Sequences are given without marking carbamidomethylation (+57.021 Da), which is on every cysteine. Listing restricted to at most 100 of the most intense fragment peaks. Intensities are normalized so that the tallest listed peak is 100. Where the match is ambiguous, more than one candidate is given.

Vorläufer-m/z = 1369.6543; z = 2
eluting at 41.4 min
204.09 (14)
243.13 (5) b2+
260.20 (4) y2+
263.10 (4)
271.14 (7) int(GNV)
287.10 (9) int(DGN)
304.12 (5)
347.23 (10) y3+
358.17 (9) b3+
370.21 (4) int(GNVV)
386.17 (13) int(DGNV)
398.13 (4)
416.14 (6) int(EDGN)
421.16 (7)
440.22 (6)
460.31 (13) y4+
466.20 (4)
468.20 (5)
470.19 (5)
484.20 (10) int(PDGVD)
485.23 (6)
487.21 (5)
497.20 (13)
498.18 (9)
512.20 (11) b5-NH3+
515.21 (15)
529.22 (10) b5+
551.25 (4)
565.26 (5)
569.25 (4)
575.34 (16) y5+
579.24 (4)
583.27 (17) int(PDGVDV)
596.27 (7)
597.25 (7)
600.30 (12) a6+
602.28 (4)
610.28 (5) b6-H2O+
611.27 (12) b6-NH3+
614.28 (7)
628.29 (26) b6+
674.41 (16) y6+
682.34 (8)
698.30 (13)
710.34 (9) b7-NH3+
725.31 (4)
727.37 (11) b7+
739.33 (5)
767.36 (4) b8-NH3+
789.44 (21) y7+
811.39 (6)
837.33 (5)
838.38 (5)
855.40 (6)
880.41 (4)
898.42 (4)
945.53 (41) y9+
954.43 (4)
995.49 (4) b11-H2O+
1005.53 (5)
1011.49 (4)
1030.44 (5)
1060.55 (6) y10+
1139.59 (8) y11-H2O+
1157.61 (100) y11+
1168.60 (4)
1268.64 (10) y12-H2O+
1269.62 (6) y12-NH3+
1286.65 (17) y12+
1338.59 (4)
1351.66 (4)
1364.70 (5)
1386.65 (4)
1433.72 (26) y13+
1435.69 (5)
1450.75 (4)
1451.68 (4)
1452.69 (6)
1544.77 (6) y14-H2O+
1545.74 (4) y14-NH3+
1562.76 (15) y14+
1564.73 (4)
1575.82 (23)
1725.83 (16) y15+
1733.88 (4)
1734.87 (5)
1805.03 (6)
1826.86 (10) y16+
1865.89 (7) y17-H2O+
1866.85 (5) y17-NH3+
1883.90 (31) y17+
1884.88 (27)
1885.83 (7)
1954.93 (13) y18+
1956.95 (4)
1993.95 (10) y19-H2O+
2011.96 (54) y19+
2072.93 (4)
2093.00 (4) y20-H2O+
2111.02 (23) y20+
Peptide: IEDGNVVGAGTYEFEPDGVDVDLSLK [99%]
Modifications: none
Chemical formula: C120H184N28O45
Explained intensity: 66%
Cleavages seen: 21 of 25
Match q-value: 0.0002
Neutral mass: 2737.294 Da
Stretches of unproven order: I1-E2, G4-N5, G18-V19, L25-K26

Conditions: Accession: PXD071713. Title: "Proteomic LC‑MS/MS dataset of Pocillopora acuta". Sample organism: Pocillopora acuta. The study asks which coral proteins change at the onset of metamorphosis, from swimming planula to the metamorphosis-committed settler (stage 4). Pools of larvae from distinct brooding Pocillopora acuta parent colonies were sampled at both stages to consider maternal carry-over effects. Sample details: material: whole larvae (pool of 10); time: stage 4 settler. Digestion of the proteins employed trypsin. Run on Q Exactive HF, fragmented with HCD.